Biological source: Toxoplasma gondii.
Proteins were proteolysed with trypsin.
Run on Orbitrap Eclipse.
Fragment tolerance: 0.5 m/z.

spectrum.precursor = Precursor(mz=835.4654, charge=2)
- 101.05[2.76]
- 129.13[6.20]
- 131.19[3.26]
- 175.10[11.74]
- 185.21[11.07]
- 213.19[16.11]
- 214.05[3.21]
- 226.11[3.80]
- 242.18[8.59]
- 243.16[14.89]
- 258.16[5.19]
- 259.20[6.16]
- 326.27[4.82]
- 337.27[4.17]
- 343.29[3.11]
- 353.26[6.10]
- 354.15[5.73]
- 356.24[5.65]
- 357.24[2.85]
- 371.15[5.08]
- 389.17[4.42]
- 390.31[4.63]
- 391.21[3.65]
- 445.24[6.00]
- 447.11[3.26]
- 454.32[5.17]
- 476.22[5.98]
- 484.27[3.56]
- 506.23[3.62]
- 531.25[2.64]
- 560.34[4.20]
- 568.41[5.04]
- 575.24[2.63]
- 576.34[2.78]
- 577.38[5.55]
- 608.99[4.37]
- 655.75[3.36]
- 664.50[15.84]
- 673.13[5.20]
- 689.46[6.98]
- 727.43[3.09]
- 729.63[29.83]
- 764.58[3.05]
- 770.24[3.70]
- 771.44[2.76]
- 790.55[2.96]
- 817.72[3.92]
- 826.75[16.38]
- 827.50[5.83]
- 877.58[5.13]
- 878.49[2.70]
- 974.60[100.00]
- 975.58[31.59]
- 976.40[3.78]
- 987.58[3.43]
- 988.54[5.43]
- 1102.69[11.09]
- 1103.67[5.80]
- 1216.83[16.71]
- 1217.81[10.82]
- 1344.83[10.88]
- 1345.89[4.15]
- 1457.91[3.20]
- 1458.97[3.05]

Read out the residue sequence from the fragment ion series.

With m/z 835.4654 and charge 2+, the precursor has a neutral mass of 1668.916 Da.

y ions: C-terminus first, starting mass water plus a proton (19.018):
y1 175.10: +156.08 = R
y3 389.17: +214.07 = a gap consistent with D + V, or L/I + T
y4 476.22: +87.05 = S
y5 575.24: +99.02 = V
y6 689.46: +114.22 = N
y7 790.55: +101.09 = T
y8 877.58: +87.03 = S
y9 974.60: +97.02 = P
y10 1102.69: +128.09 = K/Q
y11 1216.83: +114.14 = N
y12 1344.83: +128.00 = K/Q
y13 1457.91: +113.08 = L/I
From the last y ion to the intact peptide (MH+): 212.01 = a gap consistent with D + P, or L/I + V

b ladder (N-terminus first), start = proton (1.007):
b2 213.19: +212.18 = a gap consistent with D + P, or L/I + V
b3 326.27: +113.08 = L/I
b4 454.32: +128.05 = K/Q
b5 568.41: +114.09 = N

Reading, N- to C-terminus: (212.18 Da)L(K/Q)N(K/Q)PSTNVS(214.07 Da)R (unresolved stretches are given as masses). L stands for leucine or isoleucine, which have the same mass.

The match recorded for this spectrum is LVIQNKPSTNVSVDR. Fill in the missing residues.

The gap of 212.18 is LV, calculated 212.152.
The gap of 214.07 is VD, calculated 214.095.
Peptide mass: 1668.916 Da (calculated).

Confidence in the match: 99%
Fragment ions: 175.10 y1, 185.21 a2, 213.19 b2, 326.27 b3, 389.17 y3, 454.32 b4, 476.22 y4, 568.41 b5, 575.24 y5, 608.99 y11²⁺, 673.13 y12²⁺, 689.46 y6, 729.63 y13²⁺, 790.55 y7, 826.75 precursor-H2O²⁺, 877.58 y8, 878.49 y8 13C, 974.60 y9, 975.58 y9 13C, 1102.69 y10, 1103.67 y10 13C, 1216.83 y11, 1217.81 y11 13C, 1344.83 y12, 1345.89 y12 13C, 1457.91 y13, 1458.97 y13 13C